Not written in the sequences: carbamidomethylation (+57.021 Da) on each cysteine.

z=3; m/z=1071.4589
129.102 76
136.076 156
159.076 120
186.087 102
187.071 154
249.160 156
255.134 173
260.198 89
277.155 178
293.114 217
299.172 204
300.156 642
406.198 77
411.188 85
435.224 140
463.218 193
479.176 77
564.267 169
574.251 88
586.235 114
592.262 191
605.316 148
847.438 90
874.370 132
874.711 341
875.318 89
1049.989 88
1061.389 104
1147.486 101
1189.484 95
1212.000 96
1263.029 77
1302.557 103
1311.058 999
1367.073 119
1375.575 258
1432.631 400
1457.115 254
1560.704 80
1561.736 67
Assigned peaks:
129.10 y1-H2O
136.08 immonium Y
159.08 a2
187.07 b2
249.16 internal-IY-CO
260.20 y2
277.16 internal-IY
293.11 internal-YE
300.16 b3
406.20 internal-IYE
435.22 a4
463.22 b4
564.27 a5
574.25 b5-H2O
586.24 internal-PTEEE
592.26 b5
605.32 y5
847.44 y7
1147.49 y18++
1212.00 y19++
1302.56 y21-NH3++
1311.06 y21++
1367.07 y22-NH3++
1375.58 y22++
1432.63 y12
1457.12 y23++
Potential peptides: {"N(+0.98)AIYEPTEEECEWKPDEEDEISEELK": 0.90}
Precursor mass error: -0.1 ppm
Explained intensity: 76%
Species: Homo sapiens
Measured neutral mass: 3211.355 Da
Residues the ladder does not order: N1-A2, P6-T7, E9-K14, P15-D19, E20-I21, S22-E24, L25-K26

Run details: The biological material was derived from Homo sapiens. Fragmentation by HCD.